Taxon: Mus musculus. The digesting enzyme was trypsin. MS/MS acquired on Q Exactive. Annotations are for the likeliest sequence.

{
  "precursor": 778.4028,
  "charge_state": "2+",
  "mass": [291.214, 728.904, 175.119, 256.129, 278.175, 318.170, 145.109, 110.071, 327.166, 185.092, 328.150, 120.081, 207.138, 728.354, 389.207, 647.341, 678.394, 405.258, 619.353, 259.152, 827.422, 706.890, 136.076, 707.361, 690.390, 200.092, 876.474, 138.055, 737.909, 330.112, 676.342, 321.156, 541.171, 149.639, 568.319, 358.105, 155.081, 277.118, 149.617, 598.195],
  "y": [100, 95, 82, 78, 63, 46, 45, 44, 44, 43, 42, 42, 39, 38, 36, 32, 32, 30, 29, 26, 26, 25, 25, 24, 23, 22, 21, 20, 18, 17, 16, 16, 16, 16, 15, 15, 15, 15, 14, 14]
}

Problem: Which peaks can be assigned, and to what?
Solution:
145.109 cleaved tag
185.092 b2
256.129 b3
291.214 y1
327.166 b4
619.353 y4
690.390 y5
876.474 y6

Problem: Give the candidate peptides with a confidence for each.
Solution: [+42.0106]-AAAAAGPGAWAAQEK[+144.1021]
Confidence in the match: 99%
Close rivals: none in contention

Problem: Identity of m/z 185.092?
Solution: m/z 185.092 = b2; the first 2 residues (AA), charge 1+.